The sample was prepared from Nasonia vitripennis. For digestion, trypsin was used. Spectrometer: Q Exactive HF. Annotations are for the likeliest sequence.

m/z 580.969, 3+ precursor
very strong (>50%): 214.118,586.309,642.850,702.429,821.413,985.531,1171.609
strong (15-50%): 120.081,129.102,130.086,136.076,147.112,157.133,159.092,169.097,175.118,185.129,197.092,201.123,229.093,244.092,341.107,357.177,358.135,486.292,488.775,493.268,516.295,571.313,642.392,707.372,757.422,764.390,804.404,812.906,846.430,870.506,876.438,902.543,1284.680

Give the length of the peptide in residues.
Number of residues: 14.

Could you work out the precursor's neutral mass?
1739.885 Da, calculated as (m/z − 1.00728) × 3.

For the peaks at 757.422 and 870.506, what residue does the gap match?
Peak-to-peak difference 113.084; matches leucine or isoleucine (L/I), residue mass 113.084.

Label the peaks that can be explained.
129.102 [y1-H2O]; 130.086 [y1-NH3]; 147.112 [y1]; 159.092 [immonium W]; 197.092 [b2-NH3]; 214.118 [b2]; 229.093 [internal NN]; 244.092 [internal NE]; 357.177 [internal NEL]; 358.135 [internal NNE]; 486.292 [y4]; 493.268 [y8++]; 586.309 [y9++]; 642.392 [y5]; 642.850 [y10++]; 707.372 [y11++]; 757.422 [y6]; 764.390 [y12++]; 812.906 [y13-NH3++]; 821.413 [y13++]; 870.506 [y7]; 985.531 [y8]; 1171.609 [y9]

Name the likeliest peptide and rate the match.
VNNELWDLDRPLEK (confidence 99%)

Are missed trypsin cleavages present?
Zero missed sites.